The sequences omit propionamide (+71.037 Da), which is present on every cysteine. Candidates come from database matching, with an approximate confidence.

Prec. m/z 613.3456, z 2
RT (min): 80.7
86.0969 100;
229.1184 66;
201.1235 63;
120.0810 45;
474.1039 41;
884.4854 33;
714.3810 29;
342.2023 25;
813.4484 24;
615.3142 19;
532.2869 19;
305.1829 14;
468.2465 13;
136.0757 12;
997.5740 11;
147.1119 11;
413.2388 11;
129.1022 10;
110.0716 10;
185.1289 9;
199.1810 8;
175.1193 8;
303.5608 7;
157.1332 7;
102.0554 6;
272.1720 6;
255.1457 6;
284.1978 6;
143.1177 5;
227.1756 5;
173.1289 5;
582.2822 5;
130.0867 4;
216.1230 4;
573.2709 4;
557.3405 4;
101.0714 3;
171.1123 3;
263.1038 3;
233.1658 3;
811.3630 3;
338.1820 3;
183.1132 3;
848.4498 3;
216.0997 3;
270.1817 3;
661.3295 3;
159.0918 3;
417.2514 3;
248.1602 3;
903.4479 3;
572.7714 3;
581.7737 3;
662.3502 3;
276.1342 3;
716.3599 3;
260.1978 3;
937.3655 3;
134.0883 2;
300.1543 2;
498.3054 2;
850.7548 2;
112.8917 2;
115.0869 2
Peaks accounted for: 147.1119 y1 | 248.1602 y2 | 305.1829 y3 | 468.2465 y4 | 615.3142 y5 | 714.3810 y6 | 813.4484 y7 | 884.4854 y8 | 997.5740 y9 | 229.1184 b2 | 342.2023 b3 | 413.2388 b4 | 129.1022 y1-H2O | 130.0867 y1-NH3 | 201.1235 a2 | 143.1177 internal AV-CO | 157.1332 internal LA-CO | 171.1123 internal AV | 185.1289 internal LA | 199.1810 internal LL-CO | 227.1756 internal LL | 270.1817 internal AVV | 284.1978 internal LAV | 417.2514 internal AVVF | 86.0969 Imm-L/I | 120.0810 Imm-F | 136.0757 Imm-Y
Matches:
#1 DLLAVVFYGTK (99%)
Mods: none; Monoisotopic mass: 1224.6754 Da; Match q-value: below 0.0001; Protein match: X-ray repair cross-complementing protein 6 (XRCC6, F1MMD5); Protein positions: 129-139; Measured neutral mass: 1224.677 Da

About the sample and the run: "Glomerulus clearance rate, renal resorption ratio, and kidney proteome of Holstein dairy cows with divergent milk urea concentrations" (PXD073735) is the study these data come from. This one is from Bos taurus. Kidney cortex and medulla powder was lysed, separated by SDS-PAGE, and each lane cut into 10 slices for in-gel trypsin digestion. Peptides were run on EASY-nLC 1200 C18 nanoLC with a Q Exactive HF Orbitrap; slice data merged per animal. The digestion used trypsin. For these measurements the instrument was Q Exactive HF.